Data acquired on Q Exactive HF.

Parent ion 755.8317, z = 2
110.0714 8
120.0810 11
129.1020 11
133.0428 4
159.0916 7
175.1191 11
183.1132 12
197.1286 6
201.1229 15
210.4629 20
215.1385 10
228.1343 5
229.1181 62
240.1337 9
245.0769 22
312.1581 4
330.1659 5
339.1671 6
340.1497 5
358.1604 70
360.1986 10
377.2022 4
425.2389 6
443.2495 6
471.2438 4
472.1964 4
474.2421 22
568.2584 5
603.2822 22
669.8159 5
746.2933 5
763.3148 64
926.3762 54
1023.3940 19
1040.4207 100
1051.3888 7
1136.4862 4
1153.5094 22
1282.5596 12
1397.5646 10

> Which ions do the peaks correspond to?
y1+ at 175.12; y3+ at 360.20; y4+ at 474.24; y5+ at 603.28; y6+ at 763.31; y7+ at 926.38; y8+ at 1040.42; y9+ at 1153.51; y10+ at 1282.56; y11+ at 1397.56; b2+ at 229.12; b3+ at 358.16; b4+ at 471.24; y6-NH3+ at 746.29; y8-NH3+ at 1023.39; y9-NH3+ at 1136.49; b3-H2O+ at 340.15; b5-NH3+ at 568.26; a2+ at 201.12; a3+ at 330.17; a4+ at 443.25; int IN at 228.13; int DE at 245.08; int DEIN at 472.20; C(cam) immonium at 133.04

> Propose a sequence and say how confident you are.
1) IDEINYC[Carbamidomethyl]ENGQR, probability 99%

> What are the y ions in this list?
y1, y3, y4, y5, y6, y7, y8, y9, y10 and y11.